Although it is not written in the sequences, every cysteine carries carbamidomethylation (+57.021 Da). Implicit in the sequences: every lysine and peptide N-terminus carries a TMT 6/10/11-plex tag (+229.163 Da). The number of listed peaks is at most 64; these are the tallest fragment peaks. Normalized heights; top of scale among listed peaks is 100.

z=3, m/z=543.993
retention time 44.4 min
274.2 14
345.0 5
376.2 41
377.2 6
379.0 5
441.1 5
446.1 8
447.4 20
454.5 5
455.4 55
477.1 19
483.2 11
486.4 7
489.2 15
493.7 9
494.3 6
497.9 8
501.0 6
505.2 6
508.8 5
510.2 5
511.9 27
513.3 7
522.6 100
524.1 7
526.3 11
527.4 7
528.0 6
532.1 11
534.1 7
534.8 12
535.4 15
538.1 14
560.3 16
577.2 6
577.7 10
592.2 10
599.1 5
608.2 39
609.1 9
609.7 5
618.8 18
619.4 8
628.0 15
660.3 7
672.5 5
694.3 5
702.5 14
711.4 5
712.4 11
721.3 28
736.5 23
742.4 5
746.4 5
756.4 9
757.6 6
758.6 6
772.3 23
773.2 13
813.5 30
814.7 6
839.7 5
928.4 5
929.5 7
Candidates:
1) GPQFLHIMTK: very high
Modifications: only the fixed ones
Formula: C70[13C]8H126N16[15N]2O17S
Theoretical neutral mass: 1628.9478 Da
Explained intensity: 38%
Protein match: 1-deoxy-D-xylulose-5-phosphate synthase (dxs, Q8XE76)
Residues: 274-283
Organism: Escherichia coli
Measured neutral mass: 1628.957 Da
Marked peaks: 376.2 = y1, 377.2 = y1+i, 455.4 = b6^2, 477.1 = y2, 486.4 = y6^2, 511.9 = b7^2, 538.1 = parent-H2O^3, 577.7 = b8^2, 608.2 = y3, 609.1 = y3+i, 618.8 = b9-H2O^2, 628.0 = b9^2, 721.3 = y4, 772.3 = b5, 773.2 = b5+i

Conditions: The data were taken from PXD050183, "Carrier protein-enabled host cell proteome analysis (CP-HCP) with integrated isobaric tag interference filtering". The sample comes from Escherichia coli. Sample conditions: strain: DH5-alpha; material: cell lysate digest; medium: LB broth. Digestion protease: trypsin. Instrument and fragmentation method: Orbitrap Fusion, CID. The fragment scans are low resolution (about ±0.5 m/z).